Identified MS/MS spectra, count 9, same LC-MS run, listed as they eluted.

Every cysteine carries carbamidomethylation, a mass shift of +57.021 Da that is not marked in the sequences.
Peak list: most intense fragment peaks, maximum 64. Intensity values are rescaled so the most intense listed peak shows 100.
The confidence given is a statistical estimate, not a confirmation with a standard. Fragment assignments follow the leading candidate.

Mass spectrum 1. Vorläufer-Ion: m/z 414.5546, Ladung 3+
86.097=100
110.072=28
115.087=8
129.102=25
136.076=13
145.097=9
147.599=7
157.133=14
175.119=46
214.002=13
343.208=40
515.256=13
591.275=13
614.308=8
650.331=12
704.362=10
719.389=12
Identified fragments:
* 175.119 = y1+
* 343.208 = y3+
* 515.256 = y5+
* 614.308 = b6+
* 86.097 = imm. L/I
Peptide: VKADAEIGDPAR
Conf.: fairly confident, 90%
Other possibilities: none in contention
Mass error: +0.6 ppm; Source protein: DEAD/DEAH box helicase (F6W70_06750, A0A4Y4B7R8)

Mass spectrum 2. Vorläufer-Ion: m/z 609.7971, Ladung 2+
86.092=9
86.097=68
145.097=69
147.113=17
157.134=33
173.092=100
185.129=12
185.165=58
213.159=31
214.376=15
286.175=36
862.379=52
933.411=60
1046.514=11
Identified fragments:
* 147.113 = y1+
* 862.379 = y8+
* 933.411 = y9+
* 173.092 = b2+
* 286.175 = b3+
* 145.097 = a2+
* 157.134 = internal-AL-CO
* 185.129 = internal-AL
* 86.097 = imm. L/I
Peptide: TALAGEDDEAVK
Conf.: fairly confident, 90%
Other possibilities: none in contention
Mass error: +1.7 ppm

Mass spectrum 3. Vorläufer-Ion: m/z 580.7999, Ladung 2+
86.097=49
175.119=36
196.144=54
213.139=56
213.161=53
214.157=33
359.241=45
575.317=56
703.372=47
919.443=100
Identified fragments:
* 175.119 = y1+
* 359.241 = y3+
* 575.317 = y5+
* 703.372 = y6+
* 919.443 = y8+
* 214.157 = a2+
* 86.097 = imm. L/I
Peptide: QLTDQSEALR
Conf.: confident, 99%
Other possibilities: none in contention
Mass error: +1.7 ppm

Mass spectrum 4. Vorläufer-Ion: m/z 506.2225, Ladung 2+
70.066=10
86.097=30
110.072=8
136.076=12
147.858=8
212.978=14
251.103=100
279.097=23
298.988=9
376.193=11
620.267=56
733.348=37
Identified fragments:
* 376.193 = y4+
* 620.267 = y6+
* 733.348 = y7+
* 279.097 = b2+
* 251.103 = a2+
* 86.097 = imm. L/I
* 136.076 = imm. Y
Peptide: DYLDESGGR
Conf.: fairly confident, 90%
Other possibilities: none in contention
Mass error: -0.1 ppm

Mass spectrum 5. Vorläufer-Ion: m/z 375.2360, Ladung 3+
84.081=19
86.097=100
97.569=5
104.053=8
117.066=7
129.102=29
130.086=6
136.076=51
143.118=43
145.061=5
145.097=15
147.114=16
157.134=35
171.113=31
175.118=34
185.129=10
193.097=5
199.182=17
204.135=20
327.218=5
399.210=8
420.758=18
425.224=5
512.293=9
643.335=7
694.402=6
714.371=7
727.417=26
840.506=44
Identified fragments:
* 147.114 = y1+
* 204.135 = y2+
* 727.417 = y7+
* 840.506 = y8+
* 420.758 = y8++
* 171.113 = b2+
* 129.102 = y1-H2O+
* 130.086 = y1-NH3+
* 143.118 = a2+
* 157.134 = internal-AI-CO
* 185.129 = internal-AI
* 425.224 = internal-GRPN
* 84.081 = imm. K-NH3
* 86.097 = imm. L/I
Peptide: VAILGRPNVGK
Conf.: confident, 99%
Other possibilities: none in contention
Mass error: -1.0 ppm
Further peaks fit a co-eluting peptide: SGYTAMLSHR/3 at m/z 374.85, with b2+ 145.061, y1+ 175.118, y3+ 399.210, y4+ 512.293, y5+ 643.335, y6+ 714.371

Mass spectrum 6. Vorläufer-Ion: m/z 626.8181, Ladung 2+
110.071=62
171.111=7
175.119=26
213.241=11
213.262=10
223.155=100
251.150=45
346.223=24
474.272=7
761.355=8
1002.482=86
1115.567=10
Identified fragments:
* 175.119 = y1+
* 474.272 = y4+
* 1002.482 = y9+
* 1115.567 = y10+
* 251.150 = b2+
* 346.223 = b3-H2O+
* 223.155 = a2+
* 110.071 = imm. H
Peptide: HILQGDDIADR
Conf.: confident, 99%
Other possibilities: none in contention
Mass error: +0.7 ppm; Source protein: Protein translocase subunit SecA (secA, A0AAJ5V9M0)

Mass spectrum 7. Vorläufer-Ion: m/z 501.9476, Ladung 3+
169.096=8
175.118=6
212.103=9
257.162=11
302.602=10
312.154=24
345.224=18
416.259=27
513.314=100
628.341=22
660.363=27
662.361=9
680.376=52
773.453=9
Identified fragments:
* 175.118 = y1+
* 345.224 = y3+
* 416.259 = y4+
* 513.314 = y5+
* 257.162 = y5++
* 628.341 = y6+
* 680.376 = b7+
* 662.361 = b7-H2O+
* 169.096 = internal-AP
* 312.154 = internal-PVD
Peptide: VTIHSAAPVDPAAVR
Conf.: fairly confident, 90%
Other possibilities: none in contention
Mass error: +0.3 ppm

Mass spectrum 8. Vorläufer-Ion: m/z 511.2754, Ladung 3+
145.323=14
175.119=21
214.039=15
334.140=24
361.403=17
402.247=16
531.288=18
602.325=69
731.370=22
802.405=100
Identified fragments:
* 175.119 = y1+
* 402.247 = y3+
* 531.288 = y4+
* 602.325 = y5+
* 731.370 = y6+
* 802.405 = y7+
* 334.140 = internal-AFD
Peptide: LAAFDLVAEAENLR
Conf.: fairly confident, 90%
Other possibilities: none in contention
Mass error: +0.1 ppm; Source protein: DNA-directed RNA polymerase subunit beta' (rpoC, A0AAJ5VCT3)

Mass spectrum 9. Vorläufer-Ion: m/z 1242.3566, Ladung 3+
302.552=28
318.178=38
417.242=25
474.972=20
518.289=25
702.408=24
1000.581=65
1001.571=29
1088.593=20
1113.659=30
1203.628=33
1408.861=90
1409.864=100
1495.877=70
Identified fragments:
* 318.178 = y3+
* 417.242 = y4+
* 518.289 = y5+
* 702.408 = y7+
* 1000.581 = y10+
* 1113.659 = y11+
* 1408.861 = y14+
* 1495.877 = y15+
* 1088.593 = b11+
* 1203.628 = b12+
* 1409.864 = y14+ M+1
Peptide: SKAQTVSTTAIDPTVAAGAAQFLSPVVLGLQALTVNGK
Conf.: fairly confident, 90%
Other possibilities: none in contention
Mass error: +1.8 ppm; Source protein: DNA starvation/stationary phase protection protein (NMQ05_09340, A0ACD4B1F5)

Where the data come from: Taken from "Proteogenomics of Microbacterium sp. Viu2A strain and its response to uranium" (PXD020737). This sample is of Microbacterium sp. origin. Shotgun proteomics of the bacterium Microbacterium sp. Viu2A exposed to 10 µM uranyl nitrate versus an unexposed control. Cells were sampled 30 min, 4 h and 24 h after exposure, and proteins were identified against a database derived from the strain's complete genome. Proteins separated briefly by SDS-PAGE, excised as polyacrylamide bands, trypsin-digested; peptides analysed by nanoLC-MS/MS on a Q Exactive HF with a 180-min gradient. Sample conditions: strain: Viu2A. Protein cleavage by trypsin. Instrument used: Q Exactive HF.